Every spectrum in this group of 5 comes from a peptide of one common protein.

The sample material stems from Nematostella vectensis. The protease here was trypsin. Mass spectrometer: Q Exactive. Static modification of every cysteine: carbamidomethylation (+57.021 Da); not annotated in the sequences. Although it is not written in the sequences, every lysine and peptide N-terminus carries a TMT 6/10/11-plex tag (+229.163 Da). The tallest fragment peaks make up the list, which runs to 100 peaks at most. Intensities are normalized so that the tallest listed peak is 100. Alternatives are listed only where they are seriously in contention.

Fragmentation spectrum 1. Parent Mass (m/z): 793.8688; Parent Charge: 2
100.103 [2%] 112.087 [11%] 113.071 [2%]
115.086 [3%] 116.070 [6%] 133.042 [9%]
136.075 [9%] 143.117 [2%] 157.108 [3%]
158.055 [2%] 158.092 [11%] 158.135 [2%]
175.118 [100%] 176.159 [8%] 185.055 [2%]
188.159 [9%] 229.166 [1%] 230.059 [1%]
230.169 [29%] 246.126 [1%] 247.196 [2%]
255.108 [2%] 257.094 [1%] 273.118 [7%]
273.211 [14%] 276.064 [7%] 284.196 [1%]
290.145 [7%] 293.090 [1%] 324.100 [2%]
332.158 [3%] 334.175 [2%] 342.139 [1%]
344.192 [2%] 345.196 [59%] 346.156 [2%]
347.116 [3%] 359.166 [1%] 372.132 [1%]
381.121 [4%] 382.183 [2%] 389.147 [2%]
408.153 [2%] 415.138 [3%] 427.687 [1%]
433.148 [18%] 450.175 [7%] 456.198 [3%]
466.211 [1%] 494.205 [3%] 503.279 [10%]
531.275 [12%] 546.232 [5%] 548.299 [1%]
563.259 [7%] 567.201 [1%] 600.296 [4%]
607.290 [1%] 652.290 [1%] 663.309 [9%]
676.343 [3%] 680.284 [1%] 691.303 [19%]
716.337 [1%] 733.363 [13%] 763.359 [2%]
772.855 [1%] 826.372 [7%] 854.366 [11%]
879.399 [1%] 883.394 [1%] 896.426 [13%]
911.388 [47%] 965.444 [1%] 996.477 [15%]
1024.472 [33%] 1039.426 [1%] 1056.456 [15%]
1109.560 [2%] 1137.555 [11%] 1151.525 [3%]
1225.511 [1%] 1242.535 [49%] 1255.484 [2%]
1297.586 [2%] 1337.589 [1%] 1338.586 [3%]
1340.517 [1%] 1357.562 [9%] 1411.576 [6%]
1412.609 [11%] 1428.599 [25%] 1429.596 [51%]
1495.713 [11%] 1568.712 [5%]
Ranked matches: {"DWCYGIICDR": "99%"}
Assigned peaks: 112.087: R-NH3 immonium, 133.042: C(cam) immonium, 136.075: Y immonium, 157.108: y1-H2O, 158.092: y1-NH3, 175.118: y1, 230.169: cleaved tag, 273.118: y2-NH3, 276.064: int(CD), 284.196: int(GII), 290.145: y2, 324.100: int(CY), 334.175: int(YGI), 345.196: b1, 347.116: int(WC), 381.121: int(CYG), 389.147: int(ICD), 433.148: y3-NH3, 450.175: y3, 494.205: int(CYGI), 503.279: a2, 531.275: b2, 546.232: y4-NH3, 563.259: y4, 567.201: int(WCYG), 663.309: a3, 676.343: y5, 691.303: b3, 716.337: y6-NH3, 733.363: y6, 826.372: a4, 854.366: b4, 879.399: y7-NH3, 883.394: a5, 896.426: y7, 911.388: b5, 996.477: a6, 1024.472: b6, 1039.426: y8-NH3, 1056.456: y8, 1109.560: a7, 1137.555: b7, 1225.511: y9-NH3, 1242.535: y9, 1297.586: b8, 1412.609: b9

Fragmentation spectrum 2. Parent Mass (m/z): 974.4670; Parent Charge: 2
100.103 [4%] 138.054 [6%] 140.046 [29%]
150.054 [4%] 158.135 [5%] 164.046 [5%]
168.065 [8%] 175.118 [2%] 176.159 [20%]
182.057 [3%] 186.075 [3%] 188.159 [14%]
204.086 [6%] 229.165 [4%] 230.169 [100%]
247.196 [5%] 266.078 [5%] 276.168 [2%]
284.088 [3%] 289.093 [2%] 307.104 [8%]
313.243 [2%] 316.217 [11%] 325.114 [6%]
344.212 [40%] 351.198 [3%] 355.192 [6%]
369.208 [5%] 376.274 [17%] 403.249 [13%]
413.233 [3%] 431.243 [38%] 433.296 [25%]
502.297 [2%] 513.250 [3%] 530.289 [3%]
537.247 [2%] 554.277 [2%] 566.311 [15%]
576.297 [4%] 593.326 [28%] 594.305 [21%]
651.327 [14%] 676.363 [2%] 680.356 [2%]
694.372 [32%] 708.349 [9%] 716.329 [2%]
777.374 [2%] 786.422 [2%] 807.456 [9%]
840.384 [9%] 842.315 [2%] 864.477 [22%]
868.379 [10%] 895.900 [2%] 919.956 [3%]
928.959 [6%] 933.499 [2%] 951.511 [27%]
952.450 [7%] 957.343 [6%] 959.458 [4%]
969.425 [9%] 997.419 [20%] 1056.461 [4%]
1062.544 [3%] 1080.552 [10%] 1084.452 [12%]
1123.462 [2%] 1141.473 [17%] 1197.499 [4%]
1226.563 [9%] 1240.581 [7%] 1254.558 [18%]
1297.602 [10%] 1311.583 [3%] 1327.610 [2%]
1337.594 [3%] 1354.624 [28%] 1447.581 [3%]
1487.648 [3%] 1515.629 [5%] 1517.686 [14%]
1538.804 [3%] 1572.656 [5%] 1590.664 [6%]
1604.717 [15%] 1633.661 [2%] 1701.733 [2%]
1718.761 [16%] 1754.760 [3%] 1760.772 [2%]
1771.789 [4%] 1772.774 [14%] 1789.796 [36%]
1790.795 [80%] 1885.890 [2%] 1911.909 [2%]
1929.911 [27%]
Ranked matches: {"NSYGGCESGLTCGK": "99%"}
Assigned peaks: 230.169: cleaved tag, 316.217: a1, 344.212: b1, 376.274: y1, 403.249: a2, 413.233: b2-H2O, 431.243: b2, 433.296: y2, 566.311: a3, 576.297: b3-H2O, 593.326: y3, 594.305: b3, 651.327: b4, 676.363: y4-H2O, 680.356: a5, 694.372: y4, 708.349: b5, 807.456: y5, 840.384: a6, 864.477: y6, 868.379: b6, 933.499: y7-H2O, 951.511: y7, 969.425: a7, 997.419: b7, 1056.461: a8, 1062.544: y8-H2O, 1080.552: y8, 1084.452: b8, 1123.462: b9-H2O, 1141.473: b9, 1226.563: a10, 1240.581: y9, 1254.558: b10, 1297.602: y10, 1337.594: b11-H2O, 1354.624: y11, 1487.648: a12, 1515.629: b12, 1517.686: y12, 1572.656: b13, 1604.717: y13

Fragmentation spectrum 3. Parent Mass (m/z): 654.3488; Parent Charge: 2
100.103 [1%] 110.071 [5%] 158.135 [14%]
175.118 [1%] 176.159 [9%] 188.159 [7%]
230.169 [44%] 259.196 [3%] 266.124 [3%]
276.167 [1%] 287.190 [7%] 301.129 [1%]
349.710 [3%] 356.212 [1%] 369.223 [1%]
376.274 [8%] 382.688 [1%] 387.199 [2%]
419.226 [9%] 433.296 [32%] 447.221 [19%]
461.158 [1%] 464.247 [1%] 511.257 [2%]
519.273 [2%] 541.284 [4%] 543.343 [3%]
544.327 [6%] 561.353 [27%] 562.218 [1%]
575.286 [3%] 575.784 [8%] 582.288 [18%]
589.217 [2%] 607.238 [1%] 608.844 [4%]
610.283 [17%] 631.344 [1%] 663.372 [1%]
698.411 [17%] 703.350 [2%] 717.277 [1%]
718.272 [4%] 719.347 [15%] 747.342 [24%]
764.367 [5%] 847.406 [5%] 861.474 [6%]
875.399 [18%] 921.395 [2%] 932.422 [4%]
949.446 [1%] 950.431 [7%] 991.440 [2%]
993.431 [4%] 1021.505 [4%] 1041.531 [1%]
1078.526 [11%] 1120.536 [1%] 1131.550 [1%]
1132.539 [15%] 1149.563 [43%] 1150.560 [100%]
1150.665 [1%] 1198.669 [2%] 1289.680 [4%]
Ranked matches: {"GCYHQGK": "99%"}
Assigned peaks: 110.071: H immonium, 230.169: cleaved tag, 259.196: a1, 287.190: b1, 349.710: y4^2, 376.274: y1, 419.226: a2, 433.296: y2, 447.221: b2, 461.158: int(CYH), 511.257: y6^2, 543.343: y3-H2O, 544.327: y3-NH3, 561.353: y3, 582.288: a3, 589.217: int(CYHQ), 610.283: b3, 698.411: y4, 719.347: a4, 747.342: b4, 847.406: a5, 861.474: y5, 875.399: b5, 932.422: b6, 1021.505: y6

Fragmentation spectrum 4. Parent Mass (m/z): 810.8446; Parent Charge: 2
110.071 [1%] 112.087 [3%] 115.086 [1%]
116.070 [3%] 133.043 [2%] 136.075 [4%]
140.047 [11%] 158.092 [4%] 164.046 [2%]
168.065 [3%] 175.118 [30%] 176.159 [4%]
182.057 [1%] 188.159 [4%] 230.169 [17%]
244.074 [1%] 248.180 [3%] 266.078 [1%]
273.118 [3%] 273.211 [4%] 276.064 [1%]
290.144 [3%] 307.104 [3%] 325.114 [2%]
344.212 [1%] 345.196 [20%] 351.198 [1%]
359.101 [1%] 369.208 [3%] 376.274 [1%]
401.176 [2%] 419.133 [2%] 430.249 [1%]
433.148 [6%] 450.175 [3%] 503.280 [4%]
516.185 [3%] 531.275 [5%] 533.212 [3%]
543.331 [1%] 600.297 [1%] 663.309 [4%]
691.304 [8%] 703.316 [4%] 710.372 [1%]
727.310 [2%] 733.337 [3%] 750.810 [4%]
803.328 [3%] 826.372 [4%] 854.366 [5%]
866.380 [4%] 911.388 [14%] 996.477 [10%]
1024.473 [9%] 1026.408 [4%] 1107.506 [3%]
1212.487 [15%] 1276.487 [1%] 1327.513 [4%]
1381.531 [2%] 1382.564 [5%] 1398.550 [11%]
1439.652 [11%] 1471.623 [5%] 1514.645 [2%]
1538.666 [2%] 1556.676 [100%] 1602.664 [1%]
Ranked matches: {"DWCYGIM(ox)CDR": "99%"}
Assigned peaks: 112.087: R-NH3 immonium, 133.043: C(cam) immonium, 136.075: Y immonium, 158.092: y1-NH3, 175.118: y1, 230.169: cleaved tag, 273.118: y2-NH3, 290.144: y2, 345.196: b1, 433.148: y3-NH3, 450.175: y3, 503.280: a2, 531.275: b2, 533.212: y4-CH4SO, 663.309: a3, 691.304: b3, 703.316: y6-CH4SO, 826.372: a4, 854.366: b4, 866.380: y7-CH4SO, 911.388: b5, 996.477: a6, 1024.473: b6, 1026.408: y8-CH4SO, 1107.506: b7-CH4SO, 1212.487: y9-CH4SO, 1276.487: y9, 1382.564: b9-CH4SO

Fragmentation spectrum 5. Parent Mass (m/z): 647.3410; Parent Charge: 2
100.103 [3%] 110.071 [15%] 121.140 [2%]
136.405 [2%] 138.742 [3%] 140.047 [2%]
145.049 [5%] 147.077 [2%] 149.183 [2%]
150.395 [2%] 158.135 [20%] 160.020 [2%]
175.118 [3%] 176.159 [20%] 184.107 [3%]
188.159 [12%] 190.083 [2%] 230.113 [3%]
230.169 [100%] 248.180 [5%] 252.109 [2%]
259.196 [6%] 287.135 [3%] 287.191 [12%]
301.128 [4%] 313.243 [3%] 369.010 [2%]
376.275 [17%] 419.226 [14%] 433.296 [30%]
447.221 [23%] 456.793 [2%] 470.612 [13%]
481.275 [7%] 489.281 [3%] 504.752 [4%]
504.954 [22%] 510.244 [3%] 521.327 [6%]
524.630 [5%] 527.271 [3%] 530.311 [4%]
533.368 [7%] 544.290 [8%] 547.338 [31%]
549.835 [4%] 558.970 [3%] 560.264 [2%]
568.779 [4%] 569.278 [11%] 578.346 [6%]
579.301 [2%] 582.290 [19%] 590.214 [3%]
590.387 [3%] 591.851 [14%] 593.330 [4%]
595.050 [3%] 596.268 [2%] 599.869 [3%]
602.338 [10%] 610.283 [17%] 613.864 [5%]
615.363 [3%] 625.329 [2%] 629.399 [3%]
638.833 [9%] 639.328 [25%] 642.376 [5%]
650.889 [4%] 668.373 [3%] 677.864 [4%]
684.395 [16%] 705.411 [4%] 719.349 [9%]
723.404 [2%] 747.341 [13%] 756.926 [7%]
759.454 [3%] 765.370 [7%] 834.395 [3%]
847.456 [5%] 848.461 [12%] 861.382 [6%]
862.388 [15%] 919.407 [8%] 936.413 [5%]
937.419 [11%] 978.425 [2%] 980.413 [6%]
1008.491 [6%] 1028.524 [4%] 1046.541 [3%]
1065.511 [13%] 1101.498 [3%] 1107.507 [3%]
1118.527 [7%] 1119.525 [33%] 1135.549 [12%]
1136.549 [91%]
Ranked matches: {"GCYHNGK": "99%"}
Assigned peaks: 110.071: H immonium, 230.169: cleaved tag, 259.196: a1, 287.191: b1, 376.275: y1, 419.226: a2, 433.296: y2, 447.221: b2, 530.311: y3-NH3, 547.338: y3, 582.290: a3, 610.283: b3, 684.395: y4, 719.349: a4, 747.341: b4, 847.456: y5, 861.382: b5

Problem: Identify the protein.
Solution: Uncharacterized protein (NEMVEDRAFT_v1g214960, A7SNH9).

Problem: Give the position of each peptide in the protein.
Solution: GCYHNGK (250-256), DWCYGIICDR (545-554), GCYHQGK (580-586), NSYGGCESGLTCGK (597-610), DWCYGIMCDR (936-945).

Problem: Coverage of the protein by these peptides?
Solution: Coverage 4% (48/1181 residues).